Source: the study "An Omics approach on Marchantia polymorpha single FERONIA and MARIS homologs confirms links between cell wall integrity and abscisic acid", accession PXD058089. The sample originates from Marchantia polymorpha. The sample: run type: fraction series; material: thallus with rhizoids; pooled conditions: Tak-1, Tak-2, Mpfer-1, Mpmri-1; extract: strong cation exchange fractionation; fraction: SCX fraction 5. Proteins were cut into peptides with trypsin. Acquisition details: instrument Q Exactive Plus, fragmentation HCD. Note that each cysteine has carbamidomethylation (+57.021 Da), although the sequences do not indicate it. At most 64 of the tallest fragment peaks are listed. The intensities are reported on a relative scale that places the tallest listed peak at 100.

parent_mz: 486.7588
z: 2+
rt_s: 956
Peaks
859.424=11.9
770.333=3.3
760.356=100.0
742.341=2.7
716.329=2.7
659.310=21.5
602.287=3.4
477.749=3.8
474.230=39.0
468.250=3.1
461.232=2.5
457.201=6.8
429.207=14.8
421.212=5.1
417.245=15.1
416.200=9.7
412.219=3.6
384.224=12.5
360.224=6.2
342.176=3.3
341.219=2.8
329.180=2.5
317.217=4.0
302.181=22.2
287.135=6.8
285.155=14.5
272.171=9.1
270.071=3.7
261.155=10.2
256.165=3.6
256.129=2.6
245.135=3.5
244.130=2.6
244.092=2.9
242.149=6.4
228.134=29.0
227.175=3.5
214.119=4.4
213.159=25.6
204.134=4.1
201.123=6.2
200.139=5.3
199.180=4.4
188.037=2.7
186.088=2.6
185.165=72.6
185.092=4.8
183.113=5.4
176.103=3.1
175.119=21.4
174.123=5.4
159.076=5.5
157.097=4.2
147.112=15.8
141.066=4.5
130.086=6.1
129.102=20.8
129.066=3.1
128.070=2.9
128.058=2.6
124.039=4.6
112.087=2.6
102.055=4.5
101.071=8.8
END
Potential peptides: {"IVTGQPSDR": "almost certain, 99%"}
Calculated mass: 971.5036 Da; Error: -0.6 ppm; Share of listed intensity explained: 56%; Backbone bonds with an ion: 6 of 8; Protein's organism: Marchantia polymorpha; Measured neutral mass: 971.503 Da
Peak labels:
760.356  y(7)
185.165  a(2)
474.230  y(4)
213.159  b(2)
659.310  y(6)
175.119  y(1)
859.424  y(8)
101.071  imm Q
457.201  y(4)-NH3
287.135  int TGQ
201.123  int VT
159.076  int TG
183.113  int VT-H2O
421.212  y(8)-H2O++
185.092  int PS
141.066  int TG-H2O
157.097  int PS-CO
477.749  p-H2O++
602.287  y(5)
742.341  y(7)-H2O
112.087  imm R-NH3
186.088  int GQ